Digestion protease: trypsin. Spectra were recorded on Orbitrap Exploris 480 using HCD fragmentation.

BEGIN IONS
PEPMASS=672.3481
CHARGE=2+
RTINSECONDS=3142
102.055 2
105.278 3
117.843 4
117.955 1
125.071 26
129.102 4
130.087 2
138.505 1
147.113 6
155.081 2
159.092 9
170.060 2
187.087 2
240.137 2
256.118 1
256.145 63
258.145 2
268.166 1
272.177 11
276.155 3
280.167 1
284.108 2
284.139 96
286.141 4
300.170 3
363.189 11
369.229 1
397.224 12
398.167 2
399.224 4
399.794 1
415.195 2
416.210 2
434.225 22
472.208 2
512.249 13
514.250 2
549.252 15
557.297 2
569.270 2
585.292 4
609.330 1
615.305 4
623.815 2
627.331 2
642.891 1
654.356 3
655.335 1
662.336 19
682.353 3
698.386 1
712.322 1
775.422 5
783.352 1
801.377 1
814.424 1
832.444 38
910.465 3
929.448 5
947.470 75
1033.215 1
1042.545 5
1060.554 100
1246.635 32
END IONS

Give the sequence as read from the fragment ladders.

The precursor is at m/z 672.3481, its charge is 2+, and its neutral mass is 1342.682 Da.

y ions in order from the C-terminus, measured from water plus a proton (19.018):
y1 147.113: +128.095 = K
y2 276.155: +129.042 = E
y3 363.189: +87.034 = S
y4 434.225: +71.036 = A
y5 549.252: +115.027 = D
y6 662.336: +113.084 = L/I
y7 775.422: +113.086 = L/I
y8 832.444: +57.022 = G
y9 947.470: +115.026 = D
y10 1060.554: +113.084 = L/I
y11 1246.635: +186.081 = W
Remaining mass between the last y ion and MH+: 97.05 = P

b series, N-terminal end first, starting from the mass of a proton (1.007):
b2 284.139: +283.132 = a mass that would fit P + W
b3 397.224: +113.085 = L/I
b4 512.249: +115.025 = D
b5 569.270: +57.021 = G
b6 682.353: +113.083 = L/I
b8 910.465: +228.112 = a mass that would fit D + L/I, or E + V, or M + P

The matched sequence, PWIDGLLDASEK, has a theoretical mass of 1342.677 Da. Caveat: nothing in these steps tells L from I.

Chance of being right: 99%
Fragment assignments:
- 102.055: E immonium
- 129.102: y1-H2O
- 130.087: y1-NH3
- 147.113: y1
- 159.092: W immonium
- 256.145: a2
- 258.145: y2-H2O
- 272.177: int. WI-CO
- 276.155: y2
- 284.139: b2
- 286.141: int. IDG
- 300.170: int. WI
- 363.189: y3
- 369.229: a3
- 397.224: b3
- 399.224: int. IDGL
- 415.195: int. WID
- 416.210: y4-H2O
- 434.225: y4
- 512.249: b4
- 549.252: y5
- 569.270: b5
- 615.305: y11-NH3++
- 623.815: y11++
- 662.336: y6
- 682.353: b6
- 775.422: y7
- 814.424: y8-H2O
- 832.444: y8
- 910.465: b8
- 929.448: y9-H2O
- 947.470: y9
- 1042.545: y10-H2O
- 1060.554: y10
- 1246.635: y11